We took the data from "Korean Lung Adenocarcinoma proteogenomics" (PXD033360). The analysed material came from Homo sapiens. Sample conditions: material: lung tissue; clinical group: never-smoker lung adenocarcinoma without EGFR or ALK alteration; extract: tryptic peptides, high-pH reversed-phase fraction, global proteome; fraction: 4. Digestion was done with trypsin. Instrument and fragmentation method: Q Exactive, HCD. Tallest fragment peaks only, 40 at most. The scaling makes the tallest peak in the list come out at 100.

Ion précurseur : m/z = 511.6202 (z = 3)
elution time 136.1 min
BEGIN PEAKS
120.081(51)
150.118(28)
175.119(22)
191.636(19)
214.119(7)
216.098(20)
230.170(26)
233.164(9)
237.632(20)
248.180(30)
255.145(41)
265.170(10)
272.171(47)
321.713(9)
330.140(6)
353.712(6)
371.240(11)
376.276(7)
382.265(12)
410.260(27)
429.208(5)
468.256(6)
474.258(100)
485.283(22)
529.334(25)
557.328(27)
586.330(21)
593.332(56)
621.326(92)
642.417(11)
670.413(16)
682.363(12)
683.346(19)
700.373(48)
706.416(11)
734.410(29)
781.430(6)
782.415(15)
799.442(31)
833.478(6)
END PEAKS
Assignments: 175.119 is y1 +R, 272.171 is y2 +P, 371.240 is y3 +V, 485.283 is y4 +N, 586.330 is y5 +T, 700.373 is y6 +N, 799.442 is y7 +V, 474.258 is b2 +[TMT6plex]-PM[Oxidation], 621.326 is b3 +F, 734.410 is b4 +I, 833.478 is b5 +V, 255.145 is y2-NH3, 468.256 is y4-NH3, 682.363 is y6-H2O, 683.346 is y6-NH3, 781.430 is y7-H2O, 782.415 is y7-NH3, 410.260 is b2-CH4SO, 557.328 is b3-CH4SO, 670.413 is b4-CH4SO, 593.332 is a3, 706.416 is a4, 214.119 is internal-VN, 216.098 is internal-NT, 330.140 is internal-NTN, 429.208 is internal-VNTN, 120.081 is imm. F, 230.170 is cleaved tag
Proposed peptide: [TMT6plex]-PM[Oxidation]FIVNTNVPR, near certain
Elemental formula: C66[13C]4H114N17[15N]O18S
Mass error: +0.3 ppm
Bonds covered: 9 of 10
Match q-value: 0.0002
From protein: Macrophage migration inhibitory factor (MIF, P14174)